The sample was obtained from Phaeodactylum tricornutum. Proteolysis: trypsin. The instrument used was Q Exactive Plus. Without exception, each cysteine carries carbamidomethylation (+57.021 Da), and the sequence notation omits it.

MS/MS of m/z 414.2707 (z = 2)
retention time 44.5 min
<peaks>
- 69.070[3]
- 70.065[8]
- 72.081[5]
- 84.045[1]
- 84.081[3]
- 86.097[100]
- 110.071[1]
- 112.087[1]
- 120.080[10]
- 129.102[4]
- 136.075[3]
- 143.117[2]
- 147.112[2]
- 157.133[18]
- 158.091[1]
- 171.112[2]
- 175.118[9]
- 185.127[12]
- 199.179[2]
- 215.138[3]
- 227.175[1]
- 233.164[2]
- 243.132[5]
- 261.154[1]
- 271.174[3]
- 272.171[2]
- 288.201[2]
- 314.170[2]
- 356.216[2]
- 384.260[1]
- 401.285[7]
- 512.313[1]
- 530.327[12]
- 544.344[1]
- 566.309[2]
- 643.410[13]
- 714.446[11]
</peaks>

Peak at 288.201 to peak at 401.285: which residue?
The gap is 113.084, which matches leucine or isoleucine (L/I), residue mass 113.084.

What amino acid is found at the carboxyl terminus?
R = arginine.

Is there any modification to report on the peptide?
No, none.

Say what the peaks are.
175.118: y1
288.201: y2
401.285: y3
530.327: y4
643.410: y5
714.446: y6
185.127: b2
158.091: y1-NH3
271.174: y2-NH3
384.260: y3-NH3
512.313: y4-H2O
157.133: a2
199.179: int(II-CO)
215.138: int(IE-CO)
227.175: int(II)
243.132: int(IE)
314.170: int(AIE)
356.216: int(IEI)
84.045: imm. E-H2O
86.097: imm. L/I
112.087: imm. R-NH3

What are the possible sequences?
IAIEIIR (prob. 99%)

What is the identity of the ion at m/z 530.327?
m/z 530.327: y4, the last 4 residues (EIIR), charge 1+.

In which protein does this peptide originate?
ATP-dependent zinc metalloprotease FtsH (ftsH, A0A6B9XNC3), residues 580 to 586.